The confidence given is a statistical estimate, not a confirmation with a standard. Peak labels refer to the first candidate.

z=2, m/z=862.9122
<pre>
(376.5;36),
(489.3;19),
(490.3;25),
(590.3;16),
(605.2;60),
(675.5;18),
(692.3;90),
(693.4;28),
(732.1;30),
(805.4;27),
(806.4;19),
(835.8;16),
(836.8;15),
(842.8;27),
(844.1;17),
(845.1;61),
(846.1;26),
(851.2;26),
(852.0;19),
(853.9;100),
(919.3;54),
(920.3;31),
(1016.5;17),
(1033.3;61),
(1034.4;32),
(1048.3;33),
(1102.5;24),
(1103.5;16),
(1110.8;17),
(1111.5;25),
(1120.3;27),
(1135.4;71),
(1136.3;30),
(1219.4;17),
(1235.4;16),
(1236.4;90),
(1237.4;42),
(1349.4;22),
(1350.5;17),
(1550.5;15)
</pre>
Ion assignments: 490.3 y3, 605.2 y4, 692.3 y5, 919.3 y7, 1048.3 y8, 1135.4 y9, 1236.4 y10, 1349.4 y11, 675.5 y11++, 732.1 y12++, 489.3 b4, 590.3 b5, 1033.3 b9, 1120.3 b10, 1235.4 b11, 1550.5 b13, 1219.4 y10-NH3, 1016.5 b9-NH3, 1102.5 b10-H2O, 805.4 y6 or y13++, 853.9 prec-H2O++, 693.4 y5 isotope, 1034.4 b9 isotope, 1103.5 b10-H2O isotope, 1136.3 y9 isotope, 1237.4 y10 isotope, 1350.5 y11 isotope
Call: DFLLTSENLSDWER
Confidence: 0.99
Molecular formula: C76H113N19O27; Calculated mass: 1723.8053 Da; Error: +2.6 ppm; Cleavages seen: 10 of 13; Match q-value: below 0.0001; Species: Bemisia tabaci; Observed mass: 1723.810 Da; Order taken from the database: D1-F2, N8-L9, W12-E13

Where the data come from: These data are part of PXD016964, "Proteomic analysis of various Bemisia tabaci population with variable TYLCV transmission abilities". Sample origin: Bemisia tabaci. Sample conditions: material: whole adult insects; medium: cotton seedlings. Digest: trypsin. MS instrument: LTQ Orbitrap Velos. MS2 resolution: low (0.5 m/z tolerance).